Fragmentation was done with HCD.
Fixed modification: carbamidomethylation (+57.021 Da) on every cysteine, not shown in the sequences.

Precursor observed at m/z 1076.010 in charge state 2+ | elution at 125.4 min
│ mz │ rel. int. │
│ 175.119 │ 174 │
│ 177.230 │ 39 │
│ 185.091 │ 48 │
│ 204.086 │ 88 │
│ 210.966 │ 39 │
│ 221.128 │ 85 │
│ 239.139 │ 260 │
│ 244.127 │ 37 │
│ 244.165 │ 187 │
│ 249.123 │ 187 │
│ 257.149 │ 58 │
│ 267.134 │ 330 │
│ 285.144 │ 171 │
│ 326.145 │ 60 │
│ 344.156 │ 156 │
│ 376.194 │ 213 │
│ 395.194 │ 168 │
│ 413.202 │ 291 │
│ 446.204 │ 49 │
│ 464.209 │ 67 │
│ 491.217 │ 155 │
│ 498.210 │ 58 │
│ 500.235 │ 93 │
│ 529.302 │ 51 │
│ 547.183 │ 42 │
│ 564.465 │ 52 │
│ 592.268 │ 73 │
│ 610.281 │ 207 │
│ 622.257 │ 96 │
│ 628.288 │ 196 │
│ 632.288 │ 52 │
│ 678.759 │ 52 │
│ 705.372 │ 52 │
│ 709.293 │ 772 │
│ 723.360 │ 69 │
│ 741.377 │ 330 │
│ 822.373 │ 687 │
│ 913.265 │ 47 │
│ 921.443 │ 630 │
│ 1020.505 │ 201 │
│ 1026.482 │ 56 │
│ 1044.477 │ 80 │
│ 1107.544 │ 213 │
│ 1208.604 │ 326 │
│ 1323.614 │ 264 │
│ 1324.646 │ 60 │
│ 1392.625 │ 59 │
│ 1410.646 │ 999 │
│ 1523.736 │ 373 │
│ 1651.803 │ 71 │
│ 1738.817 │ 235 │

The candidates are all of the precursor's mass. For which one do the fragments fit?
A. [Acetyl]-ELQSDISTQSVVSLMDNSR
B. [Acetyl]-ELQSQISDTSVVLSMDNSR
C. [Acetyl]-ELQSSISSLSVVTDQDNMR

B, namely [Acetyl]-ELQSQISDTSVVLSMDNSR.

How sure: secure
Fragment ions: 175.119 y1, 257.149 a2, 267.134 b2-H2O, 285.144 b2, 326.145 QSQ-H2O internal, 344.156 QSQ internal, 376.194 y3, 395.194 b3-H2O, 413.202 b3, 491.217 y4, 500.235 b4, 610.281 b5-H2O, 622.257 y5, 628.288 b5, 709.293 y6, 723.360 b6-H2O, 741.377 b6, 822.373 y7, 921.443 y8, 1020.505 y9, 1026.482 b9-H2O, 1044.477 b9, 1107.544 y10, 1208.604 y11, 1323.614 y12, 1392.625 y13-H2O, 1410.646 y13, 1523.736 y14, 1651.803 y15, 1738.817 y16